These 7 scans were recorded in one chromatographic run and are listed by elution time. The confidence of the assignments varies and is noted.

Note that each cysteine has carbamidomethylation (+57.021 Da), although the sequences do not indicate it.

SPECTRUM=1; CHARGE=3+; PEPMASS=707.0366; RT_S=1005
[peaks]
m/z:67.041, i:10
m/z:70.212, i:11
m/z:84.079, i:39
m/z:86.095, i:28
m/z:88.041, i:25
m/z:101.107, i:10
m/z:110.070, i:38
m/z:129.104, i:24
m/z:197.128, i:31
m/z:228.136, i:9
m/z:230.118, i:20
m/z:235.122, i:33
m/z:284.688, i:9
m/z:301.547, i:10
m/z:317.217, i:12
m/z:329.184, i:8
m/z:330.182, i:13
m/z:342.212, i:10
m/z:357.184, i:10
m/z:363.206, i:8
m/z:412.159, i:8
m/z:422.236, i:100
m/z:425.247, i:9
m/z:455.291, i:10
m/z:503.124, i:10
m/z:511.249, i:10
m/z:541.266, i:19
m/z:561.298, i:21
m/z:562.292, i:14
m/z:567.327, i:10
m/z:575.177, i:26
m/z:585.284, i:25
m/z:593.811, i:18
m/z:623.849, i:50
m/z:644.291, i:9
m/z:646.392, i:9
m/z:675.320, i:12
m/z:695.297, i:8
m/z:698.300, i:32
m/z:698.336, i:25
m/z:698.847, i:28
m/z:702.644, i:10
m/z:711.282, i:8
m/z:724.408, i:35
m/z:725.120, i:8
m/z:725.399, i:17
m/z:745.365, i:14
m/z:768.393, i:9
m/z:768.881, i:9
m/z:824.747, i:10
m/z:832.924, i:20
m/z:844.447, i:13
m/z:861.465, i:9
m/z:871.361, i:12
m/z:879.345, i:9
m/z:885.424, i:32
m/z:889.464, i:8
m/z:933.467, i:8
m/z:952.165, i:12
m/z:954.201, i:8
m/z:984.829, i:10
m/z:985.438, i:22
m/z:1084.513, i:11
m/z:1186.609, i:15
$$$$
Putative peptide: KVNLEEGDIPYHPPQQVR
Confidence: 0.90
Precursor mass error: +1.0 ppm
Fragment matches: 724.41 (y6), 861.47 (y7), 561.30 (y9^2), 768.39 (y13^2), 889.46 (y15^2), 342.21 (b3), 455.29 (b4), 885.42 (b8), 698.34 (b12^2), 844.45 (y7-NH3), 101.11 (a1), 86.10 (immonium L/I), 110.07 (immonium H)

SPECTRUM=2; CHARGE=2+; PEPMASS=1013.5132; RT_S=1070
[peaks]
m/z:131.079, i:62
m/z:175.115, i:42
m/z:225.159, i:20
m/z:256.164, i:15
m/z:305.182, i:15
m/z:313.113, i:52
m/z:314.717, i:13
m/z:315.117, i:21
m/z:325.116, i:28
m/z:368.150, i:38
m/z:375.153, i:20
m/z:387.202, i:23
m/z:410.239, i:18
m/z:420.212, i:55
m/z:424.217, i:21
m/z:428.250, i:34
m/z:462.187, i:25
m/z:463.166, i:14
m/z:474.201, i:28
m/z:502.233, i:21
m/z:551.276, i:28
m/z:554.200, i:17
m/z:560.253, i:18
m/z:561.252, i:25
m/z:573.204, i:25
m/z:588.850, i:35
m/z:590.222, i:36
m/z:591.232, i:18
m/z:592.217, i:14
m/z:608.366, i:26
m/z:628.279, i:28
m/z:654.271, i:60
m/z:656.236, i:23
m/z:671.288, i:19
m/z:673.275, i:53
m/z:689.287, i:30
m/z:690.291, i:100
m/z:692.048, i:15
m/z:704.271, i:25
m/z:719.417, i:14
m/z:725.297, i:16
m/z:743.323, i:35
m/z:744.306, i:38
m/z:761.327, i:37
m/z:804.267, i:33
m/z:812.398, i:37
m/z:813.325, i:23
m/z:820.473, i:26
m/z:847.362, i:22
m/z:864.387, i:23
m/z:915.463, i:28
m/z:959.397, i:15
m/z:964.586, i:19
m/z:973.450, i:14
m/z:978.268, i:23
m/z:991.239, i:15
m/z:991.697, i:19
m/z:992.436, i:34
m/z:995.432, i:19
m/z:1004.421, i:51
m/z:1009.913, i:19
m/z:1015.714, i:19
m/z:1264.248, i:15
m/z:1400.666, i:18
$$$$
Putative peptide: VVGTAVVHGTIQTVDEDTGK
Confidence: 0.90
Precursor mass error: -12.8 ppm
Fragment matches: 305.18 (y3), 420.21 (y4), 864.39 (y8), 992.44 (y9), 1400.67 (y13), 256.16 (b3), 428.25 (b5), 820.47 (b9), 847.36 (y8-NH3), 410.24 (b5-H2O), 608.37 (b7-H2O)

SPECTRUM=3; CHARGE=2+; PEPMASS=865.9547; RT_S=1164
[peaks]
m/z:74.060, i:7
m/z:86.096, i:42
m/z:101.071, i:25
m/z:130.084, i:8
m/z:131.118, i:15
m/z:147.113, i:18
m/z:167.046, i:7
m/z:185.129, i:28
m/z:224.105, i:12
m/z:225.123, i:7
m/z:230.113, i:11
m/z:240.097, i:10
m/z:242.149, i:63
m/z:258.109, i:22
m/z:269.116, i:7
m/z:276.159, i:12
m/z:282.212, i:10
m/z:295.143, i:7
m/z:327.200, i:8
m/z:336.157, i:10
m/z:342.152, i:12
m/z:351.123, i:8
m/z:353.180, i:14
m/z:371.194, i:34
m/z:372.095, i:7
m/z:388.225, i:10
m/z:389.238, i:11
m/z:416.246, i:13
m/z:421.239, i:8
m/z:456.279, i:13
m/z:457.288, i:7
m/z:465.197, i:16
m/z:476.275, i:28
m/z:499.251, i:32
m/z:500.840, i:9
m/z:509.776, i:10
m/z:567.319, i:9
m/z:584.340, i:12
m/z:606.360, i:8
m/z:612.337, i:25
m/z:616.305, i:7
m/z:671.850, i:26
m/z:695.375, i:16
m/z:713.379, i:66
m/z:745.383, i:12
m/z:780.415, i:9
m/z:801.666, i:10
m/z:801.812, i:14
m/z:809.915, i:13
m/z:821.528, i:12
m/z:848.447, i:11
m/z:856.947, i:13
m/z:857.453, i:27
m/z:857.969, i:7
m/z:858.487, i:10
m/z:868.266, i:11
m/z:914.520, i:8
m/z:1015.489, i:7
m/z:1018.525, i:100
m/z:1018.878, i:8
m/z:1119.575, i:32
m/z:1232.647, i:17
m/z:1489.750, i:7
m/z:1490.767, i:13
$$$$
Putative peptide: LQEQLTPSQMVSLEK
Confidence: 0.99
Precursor mass error: +1.6 ppm
Fragment matches: 147.11 (y1), 276.16 (y2), 389.24 (y3), 476.28 (y4), 1018.53 (y9), 1119.58 (y10), 1232.65 (y11), 1489.75 (y13), 745.38 (y13^2), 242.15 (b2), 371.19 (b3), 499.25 (b4), 612.34 (b5), 713.38 (b6), 130.08 (y1-NH3), 671.85 (y12-H2O^2), 225.12 (b2-NH3), 353.18 (b3-H2O), 695.38 (b6-H2O), 584.34 (a5), 856.95 (precursor-H2O^2), 857.45 (precursor-NH3^2), 230.11 (int. QE-CO), 240.10 (int. QE-H2O), 258.11 (int. QE), 74.06 (immonium T), 86.10 (immonium L/I), 101.07 (immonium Q)

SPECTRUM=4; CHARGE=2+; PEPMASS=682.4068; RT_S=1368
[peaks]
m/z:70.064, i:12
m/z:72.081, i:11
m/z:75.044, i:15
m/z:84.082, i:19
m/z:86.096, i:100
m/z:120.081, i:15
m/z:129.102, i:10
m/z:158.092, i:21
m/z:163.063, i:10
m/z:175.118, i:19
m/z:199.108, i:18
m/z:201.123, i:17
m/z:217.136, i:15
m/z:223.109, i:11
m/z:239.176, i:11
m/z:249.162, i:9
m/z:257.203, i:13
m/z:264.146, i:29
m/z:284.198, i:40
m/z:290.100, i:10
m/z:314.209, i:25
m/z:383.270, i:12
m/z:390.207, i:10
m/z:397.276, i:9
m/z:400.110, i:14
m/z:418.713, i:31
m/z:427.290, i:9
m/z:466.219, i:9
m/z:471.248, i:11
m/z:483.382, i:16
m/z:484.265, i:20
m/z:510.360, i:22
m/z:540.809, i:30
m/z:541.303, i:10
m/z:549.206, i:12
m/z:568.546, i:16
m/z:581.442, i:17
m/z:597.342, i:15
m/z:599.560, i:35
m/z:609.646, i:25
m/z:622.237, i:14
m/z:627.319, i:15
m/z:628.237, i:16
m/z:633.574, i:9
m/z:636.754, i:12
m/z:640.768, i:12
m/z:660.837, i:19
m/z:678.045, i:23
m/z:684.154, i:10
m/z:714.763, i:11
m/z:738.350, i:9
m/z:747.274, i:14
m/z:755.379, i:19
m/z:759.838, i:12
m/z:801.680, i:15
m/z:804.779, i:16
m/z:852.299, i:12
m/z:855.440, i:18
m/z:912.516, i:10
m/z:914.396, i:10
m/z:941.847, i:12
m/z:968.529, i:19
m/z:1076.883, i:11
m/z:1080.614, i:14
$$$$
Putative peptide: GLILLVQSHLDR
Confidence: 0.99
Precursor mass error: +0.5 ppm
Fragment matches: 175.12 (y1), 627.32 (y5), 755.38 (y6), 484.27 (y8^2), 1080.61 (y9), 540.81 (y9^2), 597.34 (y10^2), 284.20 (b3), 397.28 (b4), 510.36 (b5), 158.09 (y1-NH3), 738.35 (y6-NH3), 72.08 (immonium V), 86.10 (immonium L/I)

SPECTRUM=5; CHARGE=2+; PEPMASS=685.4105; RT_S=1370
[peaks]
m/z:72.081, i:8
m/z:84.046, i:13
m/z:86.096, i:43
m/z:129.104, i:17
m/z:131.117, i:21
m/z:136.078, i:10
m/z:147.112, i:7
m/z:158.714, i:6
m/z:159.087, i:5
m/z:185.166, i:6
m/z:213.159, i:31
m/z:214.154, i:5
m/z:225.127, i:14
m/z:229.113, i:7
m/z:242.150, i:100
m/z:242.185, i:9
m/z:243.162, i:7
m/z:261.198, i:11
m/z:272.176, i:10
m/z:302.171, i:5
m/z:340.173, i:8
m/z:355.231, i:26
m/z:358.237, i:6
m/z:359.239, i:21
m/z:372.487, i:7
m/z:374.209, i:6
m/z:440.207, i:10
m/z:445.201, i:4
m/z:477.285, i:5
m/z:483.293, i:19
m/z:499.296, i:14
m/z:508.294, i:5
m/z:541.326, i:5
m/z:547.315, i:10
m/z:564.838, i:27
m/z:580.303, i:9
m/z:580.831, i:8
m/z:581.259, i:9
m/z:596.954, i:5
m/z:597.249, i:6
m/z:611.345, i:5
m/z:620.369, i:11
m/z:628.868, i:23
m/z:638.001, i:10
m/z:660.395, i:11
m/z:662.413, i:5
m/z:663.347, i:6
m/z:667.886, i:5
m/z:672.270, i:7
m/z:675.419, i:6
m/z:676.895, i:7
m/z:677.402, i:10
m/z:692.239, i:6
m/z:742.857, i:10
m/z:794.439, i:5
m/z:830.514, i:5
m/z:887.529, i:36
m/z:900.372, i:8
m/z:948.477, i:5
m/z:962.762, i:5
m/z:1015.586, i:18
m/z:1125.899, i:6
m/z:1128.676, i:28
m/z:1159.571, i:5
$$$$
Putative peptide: IQLQGGITSIALR
Confidence: 0.99
Precursor mass error: -1.8 ppm
Fragment matches: 359.24 (y3), 660.40 (y6), 830.51 (y8), 887.53 (y9), 1015.59 (y10), 508.29 (y10^2), 1128.68 (y11), 564.84 (y11^2), 628.87 (y12^2), 242.15 (b2), 355.23 (b3), 483.29 (b4), 499.30 (y10-H2O^2), 225.13 (b2-NH3), 580.30 (b6-NH3), 794.44 (b8-NH3), 214.15 (a2), 676.90 (precursor-NH3^2), 302.17 (int. ITS), 86.10 (immonium L/I), 677.40 (precursor-NH3^2 M+1)

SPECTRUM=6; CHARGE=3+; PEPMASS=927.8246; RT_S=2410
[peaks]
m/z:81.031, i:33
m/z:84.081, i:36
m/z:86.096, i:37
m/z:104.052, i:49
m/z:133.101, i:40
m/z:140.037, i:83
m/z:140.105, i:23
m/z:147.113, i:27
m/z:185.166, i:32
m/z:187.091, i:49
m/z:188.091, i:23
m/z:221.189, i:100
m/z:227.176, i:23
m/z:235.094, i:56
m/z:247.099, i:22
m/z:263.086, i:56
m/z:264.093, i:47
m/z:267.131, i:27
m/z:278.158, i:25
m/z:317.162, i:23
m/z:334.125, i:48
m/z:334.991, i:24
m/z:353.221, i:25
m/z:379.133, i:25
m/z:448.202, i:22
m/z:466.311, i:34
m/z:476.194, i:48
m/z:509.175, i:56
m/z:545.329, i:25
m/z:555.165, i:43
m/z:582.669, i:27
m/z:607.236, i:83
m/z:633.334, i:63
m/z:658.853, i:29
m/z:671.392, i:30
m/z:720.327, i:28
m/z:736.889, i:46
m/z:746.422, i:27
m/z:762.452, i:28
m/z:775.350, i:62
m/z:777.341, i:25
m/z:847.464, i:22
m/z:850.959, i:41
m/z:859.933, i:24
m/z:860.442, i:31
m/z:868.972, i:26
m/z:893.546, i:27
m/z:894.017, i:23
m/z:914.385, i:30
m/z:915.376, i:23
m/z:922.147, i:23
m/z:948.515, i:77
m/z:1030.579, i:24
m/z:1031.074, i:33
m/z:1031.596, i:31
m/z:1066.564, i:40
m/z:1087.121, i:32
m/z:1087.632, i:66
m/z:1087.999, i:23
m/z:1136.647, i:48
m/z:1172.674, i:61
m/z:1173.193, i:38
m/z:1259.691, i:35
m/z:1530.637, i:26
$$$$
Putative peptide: no confident match

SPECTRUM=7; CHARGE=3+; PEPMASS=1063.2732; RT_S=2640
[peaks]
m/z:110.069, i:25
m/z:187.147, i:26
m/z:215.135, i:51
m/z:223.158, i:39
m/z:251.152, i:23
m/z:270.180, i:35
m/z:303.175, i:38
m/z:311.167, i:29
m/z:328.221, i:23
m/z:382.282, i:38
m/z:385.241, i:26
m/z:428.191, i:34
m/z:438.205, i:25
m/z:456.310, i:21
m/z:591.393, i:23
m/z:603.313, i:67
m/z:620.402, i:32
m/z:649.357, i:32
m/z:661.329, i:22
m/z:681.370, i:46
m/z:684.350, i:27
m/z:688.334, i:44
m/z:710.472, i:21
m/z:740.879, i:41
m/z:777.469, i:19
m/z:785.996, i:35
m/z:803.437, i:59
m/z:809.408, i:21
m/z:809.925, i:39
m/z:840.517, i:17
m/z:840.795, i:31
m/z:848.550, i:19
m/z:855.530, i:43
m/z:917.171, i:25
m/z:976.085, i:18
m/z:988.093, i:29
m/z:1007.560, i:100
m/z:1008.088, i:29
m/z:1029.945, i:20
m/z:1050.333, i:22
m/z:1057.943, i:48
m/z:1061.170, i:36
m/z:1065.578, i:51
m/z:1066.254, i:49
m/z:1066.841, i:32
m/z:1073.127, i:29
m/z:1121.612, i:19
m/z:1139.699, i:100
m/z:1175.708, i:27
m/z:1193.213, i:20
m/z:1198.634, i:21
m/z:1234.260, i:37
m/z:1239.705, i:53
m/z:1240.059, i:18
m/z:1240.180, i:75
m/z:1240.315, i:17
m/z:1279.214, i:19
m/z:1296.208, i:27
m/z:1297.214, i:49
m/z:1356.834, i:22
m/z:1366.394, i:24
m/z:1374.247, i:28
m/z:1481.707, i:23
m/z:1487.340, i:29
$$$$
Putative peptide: TLLLGVLHVLDALLVHIEGHLQSLATQQR
Confidence: 0.90
Precursor mass error: -8.3 ppm
Fragment matches: 303.18 (y2), 603.31 (y5), 803.44 (y7), 684.35 (y12^2), 740.88 (y13^2), 809.41 (y14^2), 1007.56 (y18^2), 1121.61 (y20^2), 1239.71 (y22^2), 1296.21 (y23^2), 1374.25 (y25^2), 1487.34 (y27^2), 215.14 (b2), 328.22 (b3), 710.47 (b7), 786.00 (b15^2), 1193.21 (b22^2), 187.15 (a2), 270.18 (int. LGV), 110.07 (immonium H)

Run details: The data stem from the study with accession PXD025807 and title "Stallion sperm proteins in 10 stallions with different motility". The sample material stems from Equus caballus. Digestion was done with trypsin. Fragmentation mode: CID.